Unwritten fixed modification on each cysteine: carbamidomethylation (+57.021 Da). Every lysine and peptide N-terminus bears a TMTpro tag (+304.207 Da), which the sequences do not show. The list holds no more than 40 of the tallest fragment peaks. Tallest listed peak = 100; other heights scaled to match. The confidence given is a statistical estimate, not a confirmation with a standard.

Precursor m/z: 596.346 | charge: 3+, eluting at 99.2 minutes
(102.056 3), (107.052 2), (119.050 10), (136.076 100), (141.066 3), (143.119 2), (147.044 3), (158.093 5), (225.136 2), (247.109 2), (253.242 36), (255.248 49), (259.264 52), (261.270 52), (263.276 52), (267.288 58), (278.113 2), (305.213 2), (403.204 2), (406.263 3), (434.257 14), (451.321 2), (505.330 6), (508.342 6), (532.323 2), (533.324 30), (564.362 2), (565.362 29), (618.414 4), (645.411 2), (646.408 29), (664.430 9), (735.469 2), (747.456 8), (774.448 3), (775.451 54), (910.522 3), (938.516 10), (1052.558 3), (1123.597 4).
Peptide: EVLEYNAVGGK
Estimated confidence: 99%
PTMs: only the fixed ones | Chemical formula: C68[13C]14H133N15[15N]4O24 | Bonds covered: 10 of 10 | Observed mass: 1786.016 Da
Labelled peaks:
102.056 immonium E
136.076 immonium Y
278.113 YN internal
305.213 cleaved tag
406.263 a1
434.257 b1
451.321 y1
505.330 a2
508.342 y2
533.324 b2
565.362 y3
618.414 a3
646.408 b3
664.430 y4
735.469 y5
747.456 a4
775.451 b4
910.522 a5
938.516 b5
1052.558 b6
1123.597 b7

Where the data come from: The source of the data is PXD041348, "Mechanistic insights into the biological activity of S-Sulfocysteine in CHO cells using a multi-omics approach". This one is from Cricetulus griseus. The study examines how S-sulfocysteine, a cysteine derivative used in feeds, is taken up and metabolized by antibody-producing CHO-K1 GS cells during a fed-batch process. Cells fed cysteine or S-sulfocysteine were sampled over culture days for metabolomics and TMT-based proteomics. These runs are high-pH fractions of one TMT-multiplexed day-10 proteome sample. Sample conditions: run type: fraction series; strain: CHO-K1 GS; material: cells; extract: tryptic peptides, high pH reversed-phase fraction; fraction: fraction 2. The digest was prepared with trypsin. Mass spectrometer: timsTOF Pro.